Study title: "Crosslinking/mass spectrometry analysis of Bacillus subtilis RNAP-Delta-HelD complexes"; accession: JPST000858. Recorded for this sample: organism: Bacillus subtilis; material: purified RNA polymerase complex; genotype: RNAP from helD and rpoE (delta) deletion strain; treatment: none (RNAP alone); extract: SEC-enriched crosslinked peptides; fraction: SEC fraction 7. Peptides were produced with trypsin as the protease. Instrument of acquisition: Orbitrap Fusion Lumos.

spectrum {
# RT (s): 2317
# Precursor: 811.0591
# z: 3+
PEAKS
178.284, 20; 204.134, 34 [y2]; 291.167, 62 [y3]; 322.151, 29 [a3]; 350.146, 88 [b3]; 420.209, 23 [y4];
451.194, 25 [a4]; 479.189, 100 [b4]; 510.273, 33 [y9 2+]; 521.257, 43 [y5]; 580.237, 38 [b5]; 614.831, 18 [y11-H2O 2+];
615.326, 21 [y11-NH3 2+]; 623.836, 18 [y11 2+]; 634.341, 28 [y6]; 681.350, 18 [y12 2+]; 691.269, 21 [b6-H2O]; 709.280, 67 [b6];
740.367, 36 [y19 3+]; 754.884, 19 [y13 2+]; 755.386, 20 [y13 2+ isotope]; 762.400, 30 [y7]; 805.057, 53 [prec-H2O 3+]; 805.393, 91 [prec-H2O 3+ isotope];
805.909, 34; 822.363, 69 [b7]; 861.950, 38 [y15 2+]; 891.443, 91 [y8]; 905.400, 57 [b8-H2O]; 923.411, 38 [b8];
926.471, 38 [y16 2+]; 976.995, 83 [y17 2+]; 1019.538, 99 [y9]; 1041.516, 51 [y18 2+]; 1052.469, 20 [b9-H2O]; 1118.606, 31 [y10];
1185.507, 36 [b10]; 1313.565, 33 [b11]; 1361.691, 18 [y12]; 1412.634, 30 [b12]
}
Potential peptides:
  (pyro)-QTHETELTFDQVKEQLTESGK (prob. 0.99)
Modifications: cyclisation to pyroglutamate on the N-terminus; Molecular formula: C104H163N27O40; Mass error: +0.2 ppm; Matched intensity: 97%; Observed mass: 2430.155 Da; Order taken from the database: Q1-T2, G20-K21